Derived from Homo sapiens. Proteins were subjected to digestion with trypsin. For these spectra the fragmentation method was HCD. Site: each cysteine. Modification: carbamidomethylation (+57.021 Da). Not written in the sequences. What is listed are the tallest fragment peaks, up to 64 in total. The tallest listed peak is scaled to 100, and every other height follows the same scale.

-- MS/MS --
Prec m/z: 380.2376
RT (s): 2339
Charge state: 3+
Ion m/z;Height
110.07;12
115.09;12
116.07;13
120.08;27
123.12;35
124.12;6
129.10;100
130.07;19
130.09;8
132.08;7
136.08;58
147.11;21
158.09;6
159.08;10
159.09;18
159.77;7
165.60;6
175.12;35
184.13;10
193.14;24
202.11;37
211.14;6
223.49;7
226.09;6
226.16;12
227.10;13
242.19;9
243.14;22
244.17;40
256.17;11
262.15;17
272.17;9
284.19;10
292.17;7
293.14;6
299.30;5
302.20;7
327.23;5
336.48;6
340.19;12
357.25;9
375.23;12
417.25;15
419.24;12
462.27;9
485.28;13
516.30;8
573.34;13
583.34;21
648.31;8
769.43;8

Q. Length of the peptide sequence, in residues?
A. It contains 9 residues.

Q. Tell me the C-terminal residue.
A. That is lysine (K).

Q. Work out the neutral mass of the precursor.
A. Taking the proton mass 1.00728 off the m/z and then multiplying by 3 gives 1137.691 Da.

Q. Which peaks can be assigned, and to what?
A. 147.11 [y1]; 244.17 [y2]; 357.25 [y3]; 583.34 [y5]; 292.17 [y5++]; 769.43 [y6]; 242.19 [b2]; 129.10 [y1-H2O]; 130.09 [y1-NH3]; 226.16 [y2-H2O]; 159.09 [W immonium]

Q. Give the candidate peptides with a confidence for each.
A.
- KLKWPELPK, 99%